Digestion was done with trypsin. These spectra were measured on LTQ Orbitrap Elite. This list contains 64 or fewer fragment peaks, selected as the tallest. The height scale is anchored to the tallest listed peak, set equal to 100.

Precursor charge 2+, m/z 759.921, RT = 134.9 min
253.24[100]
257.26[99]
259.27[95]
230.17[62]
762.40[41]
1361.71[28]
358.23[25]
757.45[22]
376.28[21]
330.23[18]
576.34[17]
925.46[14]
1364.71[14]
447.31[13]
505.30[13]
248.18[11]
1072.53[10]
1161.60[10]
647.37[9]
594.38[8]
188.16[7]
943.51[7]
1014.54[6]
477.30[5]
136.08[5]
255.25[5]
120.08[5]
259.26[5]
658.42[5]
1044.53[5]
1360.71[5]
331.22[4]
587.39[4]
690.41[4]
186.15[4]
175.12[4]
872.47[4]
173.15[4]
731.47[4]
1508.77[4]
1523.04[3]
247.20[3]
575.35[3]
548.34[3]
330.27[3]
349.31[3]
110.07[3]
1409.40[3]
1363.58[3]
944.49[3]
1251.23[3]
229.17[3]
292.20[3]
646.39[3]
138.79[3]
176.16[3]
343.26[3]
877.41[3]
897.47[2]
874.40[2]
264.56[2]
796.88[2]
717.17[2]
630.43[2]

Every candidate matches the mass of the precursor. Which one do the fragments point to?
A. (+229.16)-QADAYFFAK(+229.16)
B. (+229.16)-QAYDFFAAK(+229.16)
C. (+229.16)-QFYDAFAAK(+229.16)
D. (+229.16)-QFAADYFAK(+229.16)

Answer: D
Matched b and y ions per candidate: 7 for A, 5 for B, 7 for C and 14 for D.

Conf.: 99%
Fragment matches:
mz,ion
120.08,imm(F)
136.08,imm(Y)
230.17,intact tag
330.23,a(1)
358.23,b(1)
376.28,y(1)
447.31,y(2)
477.30,a(2)
505.30,b(2)
548.34,a(3)
576.34,b(3)
594.38,y(3)
647.37,b(4)
757.45,y(4)
762.40,b(5)
872.47,y(5)
925.46,b(6)
943.51,y(6)
1014.54,y(7)
1044.53,a(7)
1072.53,b(7)